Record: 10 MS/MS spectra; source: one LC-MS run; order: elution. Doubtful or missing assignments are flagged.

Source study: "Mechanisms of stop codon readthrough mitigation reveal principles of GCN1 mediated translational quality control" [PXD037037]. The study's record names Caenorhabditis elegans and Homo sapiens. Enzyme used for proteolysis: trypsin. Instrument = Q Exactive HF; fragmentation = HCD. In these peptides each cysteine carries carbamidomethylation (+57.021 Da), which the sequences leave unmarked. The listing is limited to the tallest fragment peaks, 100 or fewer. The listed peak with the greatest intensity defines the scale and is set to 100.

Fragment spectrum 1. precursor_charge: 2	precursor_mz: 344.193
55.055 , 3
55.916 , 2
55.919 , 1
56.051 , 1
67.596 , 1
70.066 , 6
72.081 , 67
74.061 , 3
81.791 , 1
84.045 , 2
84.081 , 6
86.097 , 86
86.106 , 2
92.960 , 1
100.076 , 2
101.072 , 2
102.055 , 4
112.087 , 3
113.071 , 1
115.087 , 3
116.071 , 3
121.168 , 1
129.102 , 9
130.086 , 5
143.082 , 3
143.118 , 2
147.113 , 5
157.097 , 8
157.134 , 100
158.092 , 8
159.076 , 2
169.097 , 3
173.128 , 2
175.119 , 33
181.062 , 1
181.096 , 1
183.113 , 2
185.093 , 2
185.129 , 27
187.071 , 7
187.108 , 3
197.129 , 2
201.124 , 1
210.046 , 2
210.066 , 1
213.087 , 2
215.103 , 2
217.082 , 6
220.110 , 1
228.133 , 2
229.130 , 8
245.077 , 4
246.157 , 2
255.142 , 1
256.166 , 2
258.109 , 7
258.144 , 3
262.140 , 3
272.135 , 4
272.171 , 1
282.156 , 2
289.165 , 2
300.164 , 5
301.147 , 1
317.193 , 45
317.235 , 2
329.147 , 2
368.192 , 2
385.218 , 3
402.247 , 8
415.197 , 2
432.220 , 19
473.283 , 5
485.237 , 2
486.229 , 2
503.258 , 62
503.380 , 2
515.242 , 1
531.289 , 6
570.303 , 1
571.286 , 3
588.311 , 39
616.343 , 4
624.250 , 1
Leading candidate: ALADAAR (fairly high)
Modified residues: none
Formula: C28H50N10O10
Matched intensity: 62%
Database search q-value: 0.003
Peak identities: 86.097 = imm(L/I), 112.087 = imm(R-NH3), 115.087 = AA-CO internal, 143.082 = AA internal, 157.134 = a2, 158.092 = y1-NH3, 159.076 = AD-CO internal, 175.119 = y1, 185.129 = b2, 187.071 = AD internal, 229.130 = y2-NH3, 246.157 = y2, 256.166 = b3, 258.109 = ADA internal, 300.164 = y3-NH3, 317.193 = y3, 329.147 = ADAA internal, 415.197 = y4-NH3, 432.220 = y4, 486.229 = y5-NH3, 503.258 = y5, 616.343 = y6

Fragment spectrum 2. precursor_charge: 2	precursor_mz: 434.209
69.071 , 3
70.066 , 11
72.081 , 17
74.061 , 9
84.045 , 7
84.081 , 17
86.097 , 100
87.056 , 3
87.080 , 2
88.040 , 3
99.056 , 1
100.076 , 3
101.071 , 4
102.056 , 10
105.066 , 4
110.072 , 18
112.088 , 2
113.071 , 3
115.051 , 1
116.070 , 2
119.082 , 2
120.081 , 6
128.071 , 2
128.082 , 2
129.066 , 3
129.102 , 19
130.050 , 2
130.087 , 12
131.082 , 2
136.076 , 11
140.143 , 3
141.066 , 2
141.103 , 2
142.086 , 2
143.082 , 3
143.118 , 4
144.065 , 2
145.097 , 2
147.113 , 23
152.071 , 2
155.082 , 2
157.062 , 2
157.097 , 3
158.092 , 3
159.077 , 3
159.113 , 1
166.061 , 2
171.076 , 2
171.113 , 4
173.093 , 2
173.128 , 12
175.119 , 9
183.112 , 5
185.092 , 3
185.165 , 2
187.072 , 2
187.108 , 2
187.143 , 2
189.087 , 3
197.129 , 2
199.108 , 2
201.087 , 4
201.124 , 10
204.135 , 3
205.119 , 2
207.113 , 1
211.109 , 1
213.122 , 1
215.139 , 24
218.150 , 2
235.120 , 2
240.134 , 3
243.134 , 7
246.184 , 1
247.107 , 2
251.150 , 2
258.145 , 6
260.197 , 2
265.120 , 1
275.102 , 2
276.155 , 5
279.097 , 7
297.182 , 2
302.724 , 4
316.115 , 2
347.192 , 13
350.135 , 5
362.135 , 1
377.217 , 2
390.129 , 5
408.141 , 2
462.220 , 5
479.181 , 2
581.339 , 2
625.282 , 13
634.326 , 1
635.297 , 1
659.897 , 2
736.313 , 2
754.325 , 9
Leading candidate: IEYDAEK (high)
Modified residues: none
Formula: C38H58N8O15
Matched intensity: 58%
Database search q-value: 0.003
Peak identities: 84.045 = imm(E-H2O), 84.081 = imm(K-NH3), 86.097 = imm(L/I), 88.040 = imm(D), 102.056 = imm(E), 129.102 = y1-H2O, 130.087 = y1-NH3, 136.076 = imm(Y), 147.113 = y1, 159.077 = DA-CO internal, 173.093 = AE-CO internal, 187.072 = DA internal, 201.087 = AE internal, 215.139 = a2, 243.134 = b2, 258.145 = y2-H2O, 276.155 = y2, 279.097 = YD internal, 316.115 = DAE internal, 347.192 = y3, 350.135 = YDA internal, 390.129 = EYD-H2O internal, 408.141 = EYD internal, 462.220 = y4, 479.181 = EYDA internal, 625.282 = y5, 736.313 = y6-H2O, 754.325 = y6

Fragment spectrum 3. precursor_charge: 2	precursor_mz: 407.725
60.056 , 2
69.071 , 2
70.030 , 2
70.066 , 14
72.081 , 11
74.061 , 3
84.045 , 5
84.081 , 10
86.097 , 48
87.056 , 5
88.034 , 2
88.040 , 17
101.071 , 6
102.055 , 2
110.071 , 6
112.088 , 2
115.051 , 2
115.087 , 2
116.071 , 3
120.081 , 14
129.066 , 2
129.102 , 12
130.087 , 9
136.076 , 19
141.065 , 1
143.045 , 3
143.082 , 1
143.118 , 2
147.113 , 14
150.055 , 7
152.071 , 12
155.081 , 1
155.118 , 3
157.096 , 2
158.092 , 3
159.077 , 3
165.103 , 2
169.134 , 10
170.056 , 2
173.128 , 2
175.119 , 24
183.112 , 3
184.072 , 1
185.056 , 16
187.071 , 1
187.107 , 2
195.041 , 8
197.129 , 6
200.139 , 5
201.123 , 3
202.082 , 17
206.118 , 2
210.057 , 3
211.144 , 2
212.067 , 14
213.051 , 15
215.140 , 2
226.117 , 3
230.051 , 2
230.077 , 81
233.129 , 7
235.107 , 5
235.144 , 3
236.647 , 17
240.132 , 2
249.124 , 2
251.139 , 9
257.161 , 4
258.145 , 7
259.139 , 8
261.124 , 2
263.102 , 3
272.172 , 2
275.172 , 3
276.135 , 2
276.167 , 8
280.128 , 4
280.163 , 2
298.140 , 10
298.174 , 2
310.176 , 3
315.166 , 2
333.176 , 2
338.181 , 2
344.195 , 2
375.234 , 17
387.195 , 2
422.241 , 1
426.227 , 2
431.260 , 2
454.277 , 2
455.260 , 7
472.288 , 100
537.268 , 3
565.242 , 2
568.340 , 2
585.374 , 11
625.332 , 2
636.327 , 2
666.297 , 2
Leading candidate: DNLPVTR (medium)
Peak identities: 70.066 = imm(P), 72.081 = imm(V), 74.061 = imm(T), 86.097 = imm(L/I), 87.056 = imm(N), 88.040 = a1, 112.088 = imm(R-NH3), 158.092 = y1-NH3, 169.134 = PV-CO internal, 173.128 = VT-CO internal, 175.119 = y1, 183.112 = VT-H2O internal, 197.129 = PV internal, 201.123 = VT internal, 202.082 = a2, 211.144 = LP internal, 212.067 = b2-H2O, 213.051 = b2-NH3, 230.077 = b2, 236.647 = y4²⁺, 259.139 = y2-NH3, 276.167 = y2, 298.174 = PVT internal, 315.166 = a3, 375.234 = y3, 454.277 = y4-H2O, 455.260 = y4-NH3, 472.288 = y4, 568.340 = y5-NH3, 585.374 = y5

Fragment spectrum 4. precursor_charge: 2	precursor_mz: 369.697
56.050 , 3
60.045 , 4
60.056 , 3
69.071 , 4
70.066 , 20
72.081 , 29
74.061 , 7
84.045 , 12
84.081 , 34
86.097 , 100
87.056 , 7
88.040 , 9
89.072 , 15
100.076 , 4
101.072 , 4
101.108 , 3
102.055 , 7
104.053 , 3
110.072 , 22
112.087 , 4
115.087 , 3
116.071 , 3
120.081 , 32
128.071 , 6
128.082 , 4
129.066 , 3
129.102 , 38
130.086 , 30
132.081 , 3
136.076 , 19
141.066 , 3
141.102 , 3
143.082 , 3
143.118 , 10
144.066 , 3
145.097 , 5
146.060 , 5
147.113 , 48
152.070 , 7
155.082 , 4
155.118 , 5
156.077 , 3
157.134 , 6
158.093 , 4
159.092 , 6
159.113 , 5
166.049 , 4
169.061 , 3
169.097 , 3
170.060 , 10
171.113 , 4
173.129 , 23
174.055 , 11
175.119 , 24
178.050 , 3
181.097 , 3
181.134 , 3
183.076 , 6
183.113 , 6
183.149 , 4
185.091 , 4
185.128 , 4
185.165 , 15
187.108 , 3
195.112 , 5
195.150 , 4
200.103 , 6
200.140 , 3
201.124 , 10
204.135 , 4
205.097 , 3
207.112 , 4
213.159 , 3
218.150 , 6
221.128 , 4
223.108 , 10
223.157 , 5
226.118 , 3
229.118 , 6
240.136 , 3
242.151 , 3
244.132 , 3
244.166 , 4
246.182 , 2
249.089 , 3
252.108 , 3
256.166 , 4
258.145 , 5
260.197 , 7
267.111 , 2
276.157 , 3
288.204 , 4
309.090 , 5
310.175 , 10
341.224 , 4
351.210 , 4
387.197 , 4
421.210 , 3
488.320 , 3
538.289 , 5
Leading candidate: not identified

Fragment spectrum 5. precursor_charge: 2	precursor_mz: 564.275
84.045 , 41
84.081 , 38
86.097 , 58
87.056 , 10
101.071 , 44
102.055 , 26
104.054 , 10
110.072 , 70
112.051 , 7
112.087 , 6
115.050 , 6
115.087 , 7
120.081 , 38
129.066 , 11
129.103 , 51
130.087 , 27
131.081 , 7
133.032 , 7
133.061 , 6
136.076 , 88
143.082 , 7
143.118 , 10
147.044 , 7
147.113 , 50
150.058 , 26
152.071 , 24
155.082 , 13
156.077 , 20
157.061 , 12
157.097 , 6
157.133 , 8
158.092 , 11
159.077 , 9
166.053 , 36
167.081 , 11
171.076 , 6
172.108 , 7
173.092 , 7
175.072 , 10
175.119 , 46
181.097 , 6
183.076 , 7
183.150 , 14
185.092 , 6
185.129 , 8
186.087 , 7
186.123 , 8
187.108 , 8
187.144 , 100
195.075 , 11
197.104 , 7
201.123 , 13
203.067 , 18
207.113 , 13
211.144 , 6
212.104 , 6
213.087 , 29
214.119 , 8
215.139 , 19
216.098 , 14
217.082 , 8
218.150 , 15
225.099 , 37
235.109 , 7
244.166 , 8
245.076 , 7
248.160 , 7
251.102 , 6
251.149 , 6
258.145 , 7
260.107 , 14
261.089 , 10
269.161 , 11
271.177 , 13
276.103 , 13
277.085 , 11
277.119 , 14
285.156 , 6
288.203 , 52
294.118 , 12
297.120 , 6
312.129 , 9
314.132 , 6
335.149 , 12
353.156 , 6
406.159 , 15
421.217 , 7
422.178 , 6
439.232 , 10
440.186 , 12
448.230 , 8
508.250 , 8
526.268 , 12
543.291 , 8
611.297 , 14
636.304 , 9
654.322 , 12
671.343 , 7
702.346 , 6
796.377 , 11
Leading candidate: unassigned

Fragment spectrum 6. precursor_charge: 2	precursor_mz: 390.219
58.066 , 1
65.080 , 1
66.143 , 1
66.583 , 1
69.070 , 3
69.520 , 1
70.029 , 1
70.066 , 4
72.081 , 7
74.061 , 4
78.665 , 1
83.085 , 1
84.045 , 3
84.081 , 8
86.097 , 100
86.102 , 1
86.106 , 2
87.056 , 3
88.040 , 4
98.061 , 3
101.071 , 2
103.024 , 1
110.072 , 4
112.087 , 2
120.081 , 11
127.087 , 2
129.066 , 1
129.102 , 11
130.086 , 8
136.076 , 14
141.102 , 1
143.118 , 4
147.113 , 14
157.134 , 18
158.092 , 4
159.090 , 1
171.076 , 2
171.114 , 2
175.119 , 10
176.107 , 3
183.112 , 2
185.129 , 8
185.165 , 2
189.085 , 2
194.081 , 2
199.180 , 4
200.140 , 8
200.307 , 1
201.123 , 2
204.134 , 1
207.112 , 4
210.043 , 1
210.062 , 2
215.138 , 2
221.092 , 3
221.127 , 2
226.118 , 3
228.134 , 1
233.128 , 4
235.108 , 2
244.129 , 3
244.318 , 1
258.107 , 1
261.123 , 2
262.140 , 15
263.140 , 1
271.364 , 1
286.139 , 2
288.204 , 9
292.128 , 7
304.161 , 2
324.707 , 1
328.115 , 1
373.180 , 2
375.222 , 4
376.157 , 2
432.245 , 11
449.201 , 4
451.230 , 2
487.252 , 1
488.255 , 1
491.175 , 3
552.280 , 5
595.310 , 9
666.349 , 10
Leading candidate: unassigned

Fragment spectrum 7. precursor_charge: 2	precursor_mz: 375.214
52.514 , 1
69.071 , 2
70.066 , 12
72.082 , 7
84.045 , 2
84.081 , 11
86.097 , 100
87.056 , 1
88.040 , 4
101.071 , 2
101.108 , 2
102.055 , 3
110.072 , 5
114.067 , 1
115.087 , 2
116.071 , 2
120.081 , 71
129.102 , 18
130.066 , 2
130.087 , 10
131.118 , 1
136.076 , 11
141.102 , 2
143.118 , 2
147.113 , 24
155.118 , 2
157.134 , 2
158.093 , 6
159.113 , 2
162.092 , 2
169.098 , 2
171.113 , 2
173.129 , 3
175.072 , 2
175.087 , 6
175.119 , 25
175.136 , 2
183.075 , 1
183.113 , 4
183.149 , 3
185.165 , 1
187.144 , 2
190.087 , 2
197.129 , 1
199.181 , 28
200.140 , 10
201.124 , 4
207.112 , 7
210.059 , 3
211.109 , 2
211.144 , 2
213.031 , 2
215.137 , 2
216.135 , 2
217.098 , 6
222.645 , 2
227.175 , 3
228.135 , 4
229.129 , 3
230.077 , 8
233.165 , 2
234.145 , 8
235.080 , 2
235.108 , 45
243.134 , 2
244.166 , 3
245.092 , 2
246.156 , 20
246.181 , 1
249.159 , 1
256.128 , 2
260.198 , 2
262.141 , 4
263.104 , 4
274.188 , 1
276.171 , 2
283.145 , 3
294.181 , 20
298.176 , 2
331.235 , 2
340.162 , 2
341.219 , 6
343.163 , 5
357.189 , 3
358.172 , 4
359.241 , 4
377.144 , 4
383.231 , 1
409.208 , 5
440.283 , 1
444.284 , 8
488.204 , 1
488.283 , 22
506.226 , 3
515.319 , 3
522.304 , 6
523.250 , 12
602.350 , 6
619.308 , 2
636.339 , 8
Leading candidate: FSAPLSK (medium)
Peak identities: 70.066 = imm(P), 84.081 = imm(K-NH3), 86.097 = imm(L/I), 101.108 = imm(K), 120.081 = imm(F), 129.102 = y1-H2O, 130.087 = y1-NH3, 141.102 = AP-CO internal, 147.113 = y1, 169.098 = AP internal, 173.129 = LS-CO internal, 183.113 = LS-H2O internal, 183.149 = PL-CO internal, 201.124 = LS internal, 207.112 = a2, 211.144 = PL internal, 216.135 = y2-H2O, 217.098 = b2-H2O, 222.645 = y4²⁺, 234.145 = y2, 235.108 = b2, 249.159 = y5-H2O²⁺, 256.128 = SAP internal, 298.176 = PLS internal, 444.284 = y4, 515.319 = y5, 602.350 = y6

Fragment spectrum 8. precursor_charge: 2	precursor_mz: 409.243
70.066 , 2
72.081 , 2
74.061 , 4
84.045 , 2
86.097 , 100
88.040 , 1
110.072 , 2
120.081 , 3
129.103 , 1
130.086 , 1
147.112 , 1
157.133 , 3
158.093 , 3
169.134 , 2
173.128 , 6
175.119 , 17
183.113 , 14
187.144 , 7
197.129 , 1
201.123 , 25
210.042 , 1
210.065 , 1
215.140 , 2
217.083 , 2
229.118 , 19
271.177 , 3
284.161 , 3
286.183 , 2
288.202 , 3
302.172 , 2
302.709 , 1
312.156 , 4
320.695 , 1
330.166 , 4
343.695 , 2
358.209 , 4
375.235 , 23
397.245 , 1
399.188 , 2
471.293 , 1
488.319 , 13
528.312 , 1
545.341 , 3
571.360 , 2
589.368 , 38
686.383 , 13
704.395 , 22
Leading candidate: LDTLSIR (fairly high); else IDTLSIR (very low)
I/L variants: identical fragment masses.
Modified residues: none
Formula: C35H64N10O12
Matched intensity: 86%
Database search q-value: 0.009
Peak identities (first sequence): 74.061 = imm(T), 86.097 = imm(L/I), 88.040 = imm(D), 158.093 = y1-NH3, 175.119 = y1, 187.144 = TL-CO internal, 197.129 = TL-H2O internal, 201.123 = a2, 215.140 = TL internal, 217.083 = DT internal, 229.118 = b2, 271.177 = y2-NH3, 286.183 = y5-H2O²⁺, 288.202 = y2, 302.172 = a3, 312.156 = b3-H2O, 330.166 = b3, 343.695 = y6-H2O²⁺, 358.209 = y3-NH3, 375.235 = y3, 471.293 = y4-NH3, 488.319 = y4, 571.360 = y5-H2O, 589.368 = y5, 686.383 = y6-H2O, 704.395 = y6

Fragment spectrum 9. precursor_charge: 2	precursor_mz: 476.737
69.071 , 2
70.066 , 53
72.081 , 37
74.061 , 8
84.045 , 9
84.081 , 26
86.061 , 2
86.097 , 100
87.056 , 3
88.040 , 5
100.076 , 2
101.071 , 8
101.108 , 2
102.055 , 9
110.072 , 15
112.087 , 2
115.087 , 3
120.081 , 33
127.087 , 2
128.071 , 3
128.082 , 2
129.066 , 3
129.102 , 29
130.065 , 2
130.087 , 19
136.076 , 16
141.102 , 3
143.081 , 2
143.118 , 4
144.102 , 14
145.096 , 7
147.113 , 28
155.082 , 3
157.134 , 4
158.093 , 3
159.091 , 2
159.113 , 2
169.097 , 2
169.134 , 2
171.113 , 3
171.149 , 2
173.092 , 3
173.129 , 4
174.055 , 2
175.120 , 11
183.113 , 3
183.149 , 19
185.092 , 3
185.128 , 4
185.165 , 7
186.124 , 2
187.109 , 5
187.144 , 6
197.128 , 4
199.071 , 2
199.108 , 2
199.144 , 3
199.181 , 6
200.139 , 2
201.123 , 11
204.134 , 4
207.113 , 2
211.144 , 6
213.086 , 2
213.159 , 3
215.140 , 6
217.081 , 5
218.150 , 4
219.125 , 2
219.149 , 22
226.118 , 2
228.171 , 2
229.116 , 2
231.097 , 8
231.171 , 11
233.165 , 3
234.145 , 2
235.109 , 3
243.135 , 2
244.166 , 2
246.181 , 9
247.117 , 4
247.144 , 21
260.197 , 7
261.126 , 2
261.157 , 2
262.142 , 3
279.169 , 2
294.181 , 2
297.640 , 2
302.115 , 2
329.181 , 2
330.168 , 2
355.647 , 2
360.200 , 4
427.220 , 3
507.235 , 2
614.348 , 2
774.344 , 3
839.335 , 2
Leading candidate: no peptide assigned

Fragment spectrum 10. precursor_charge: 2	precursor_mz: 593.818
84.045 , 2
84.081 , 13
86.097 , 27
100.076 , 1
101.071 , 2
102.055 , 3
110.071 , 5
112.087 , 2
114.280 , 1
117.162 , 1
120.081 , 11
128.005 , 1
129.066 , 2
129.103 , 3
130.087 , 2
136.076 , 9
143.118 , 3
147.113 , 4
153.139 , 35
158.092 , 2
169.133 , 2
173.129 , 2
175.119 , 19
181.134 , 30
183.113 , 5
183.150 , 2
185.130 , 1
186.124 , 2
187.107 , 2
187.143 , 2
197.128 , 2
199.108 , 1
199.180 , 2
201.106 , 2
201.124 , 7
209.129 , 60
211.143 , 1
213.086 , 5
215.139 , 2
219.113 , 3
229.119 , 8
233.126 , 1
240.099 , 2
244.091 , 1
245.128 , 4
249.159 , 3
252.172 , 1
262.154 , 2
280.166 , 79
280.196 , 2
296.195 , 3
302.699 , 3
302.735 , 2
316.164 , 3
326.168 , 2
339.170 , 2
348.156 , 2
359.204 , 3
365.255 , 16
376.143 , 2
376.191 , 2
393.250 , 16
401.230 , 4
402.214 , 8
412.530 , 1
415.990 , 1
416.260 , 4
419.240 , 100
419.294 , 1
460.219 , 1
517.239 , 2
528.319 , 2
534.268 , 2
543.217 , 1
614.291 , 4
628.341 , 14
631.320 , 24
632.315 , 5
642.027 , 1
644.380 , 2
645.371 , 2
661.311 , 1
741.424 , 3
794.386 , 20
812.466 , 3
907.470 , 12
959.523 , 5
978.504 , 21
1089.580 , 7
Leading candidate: unidentified